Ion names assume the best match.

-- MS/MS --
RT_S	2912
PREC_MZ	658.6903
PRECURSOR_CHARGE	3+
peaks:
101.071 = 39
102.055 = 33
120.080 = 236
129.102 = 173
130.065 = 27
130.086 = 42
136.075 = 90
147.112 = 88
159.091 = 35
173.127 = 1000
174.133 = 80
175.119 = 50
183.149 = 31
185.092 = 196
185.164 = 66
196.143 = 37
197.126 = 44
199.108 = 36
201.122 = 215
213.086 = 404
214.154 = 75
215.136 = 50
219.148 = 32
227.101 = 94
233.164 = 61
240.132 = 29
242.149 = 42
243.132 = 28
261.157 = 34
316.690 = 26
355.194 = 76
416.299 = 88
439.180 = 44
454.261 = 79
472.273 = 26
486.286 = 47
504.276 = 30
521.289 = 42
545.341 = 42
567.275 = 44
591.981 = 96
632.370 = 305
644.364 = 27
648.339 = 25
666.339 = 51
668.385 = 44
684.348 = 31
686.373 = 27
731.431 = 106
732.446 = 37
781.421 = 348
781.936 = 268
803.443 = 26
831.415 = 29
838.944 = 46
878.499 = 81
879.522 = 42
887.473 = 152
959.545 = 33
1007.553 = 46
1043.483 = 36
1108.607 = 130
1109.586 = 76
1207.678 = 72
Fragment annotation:
E immonium: 102.055
F immonium: 120.080
y1-H2O: 129.102
y1-NH3: 130.086
y1: 147.112
a2: 173.127
internal PD-CO: 185.092
internal PE-CO: 199.108
b2: 201.122
internal PD: 213.086
internal PE: 227.101
internal EL: 243.132
y5++: 316.690
internal PEK: 355.194
y3: 416.299
internal PDPE: 439.180
y8++: 504.276
y4: 545.341
internal PDPEK: 567.275
y15+++: 591.981
y5: 632.370
y11++: 668.385
y6: 731.431
y13++: 781.421
y14++: 838.944
y7: 878.499
y15++: 887.473
y8: 1007.553
y9: 1108.607
y10: 1207.678
Plausible peptides:
  SLPDPEKVTEFVSELRK [99%]
Modified residues: none | Formula: C88H144N22O29 | Calculated mass: 1973.0470 Da | Bonds covered: 13 of 16 | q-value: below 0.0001 | Observed mass: 1973.049 Da | Order not fixed by the main ion series: S1-L2, P5-E6, L15-R16

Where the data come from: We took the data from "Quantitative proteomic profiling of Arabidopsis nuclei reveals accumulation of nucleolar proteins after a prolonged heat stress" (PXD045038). The sample was sourced from Arabidopsis thaliana. The sample: strain: Col-0; material: seedling nuclei; time: 15-day-old seedlings; medium: MS medium with 1% sucrose; extract: nuclear protein extract. The proteins underwent trypsin digestion. Spectra were acquired on Q Exactive Plus.